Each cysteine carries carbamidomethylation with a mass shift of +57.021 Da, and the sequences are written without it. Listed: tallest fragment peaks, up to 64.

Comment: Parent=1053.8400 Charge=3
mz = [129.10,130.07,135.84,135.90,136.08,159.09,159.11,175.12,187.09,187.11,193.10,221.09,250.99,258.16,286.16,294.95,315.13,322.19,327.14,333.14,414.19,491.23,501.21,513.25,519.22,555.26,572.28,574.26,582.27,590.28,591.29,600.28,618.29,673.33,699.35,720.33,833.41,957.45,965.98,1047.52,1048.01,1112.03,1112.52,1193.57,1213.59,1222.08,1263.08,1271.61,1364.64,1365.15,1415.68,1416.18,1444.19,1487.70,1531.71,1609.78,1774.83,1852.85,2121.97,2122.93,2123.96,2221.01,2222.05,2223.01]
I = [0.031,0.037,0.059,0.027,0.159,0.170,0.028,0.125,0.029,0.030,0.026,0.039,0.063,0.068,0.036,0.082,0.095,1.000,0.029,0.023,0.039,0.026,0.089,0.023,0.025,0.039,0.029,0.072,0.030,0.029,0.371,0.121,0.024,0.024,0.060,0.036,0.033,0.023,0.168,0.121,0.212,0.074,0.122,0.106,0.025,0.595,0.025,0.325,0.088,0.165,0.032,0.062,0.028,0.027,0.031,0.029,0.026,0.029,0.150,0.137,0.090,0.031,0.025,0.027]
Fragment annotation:
  175.12 y1
  322.19 y2
  591.29 y5
  720.33 y6
  833.41 y7
  965.98 y16(2+)
  1047.52 y17(2+)
  2223.01 y18
  1112.03 y18(2+)
  1193.57 y19(2+)
  1222.08 y20(2+)
  1271.61 y21(2+)
  1364.64 y22(2+)
  187.11 b2
  618.29 b6
  574.26 y5-NH3
  957.45 y16-NH3(2+)
  1263.08 y21-NH3(2+)
  414.19 b5-H2O
  600.28 b6-H2O
  699.35 b7-H2O
  159.11 a2
  193.10 internal-GY-CO
  221.09 internal-GY
  258.16 internal-WV-CO
  286.16 internal-WV
  333.14 internal-SSGT
  136.08 imm(Y)
  159.09 imm(W)
  1048.01 y17(2+) M+1
  1112.52 y18(2+) M+1
Sequence: VSSGTWVGYQ[Deamidated]YPGYRGYQYLLEPGDFR [95%]
Modifications: deamidation on Q10
Formula: C148H203N35O43
Mass error: +6.6 ppm
Bonds covered: 13 of 26
Taxon: Homo sapiens
Order not shown by the fragments: V1-S2, S3-T5, P12-L20, P23-D25

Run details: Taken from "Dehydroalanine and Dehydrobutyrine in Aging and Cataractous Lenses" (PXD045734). Derived from Homo sapiens. Proteins were digested with trypsin. Fragmentation by HCD; spectra measured on Q Exactive.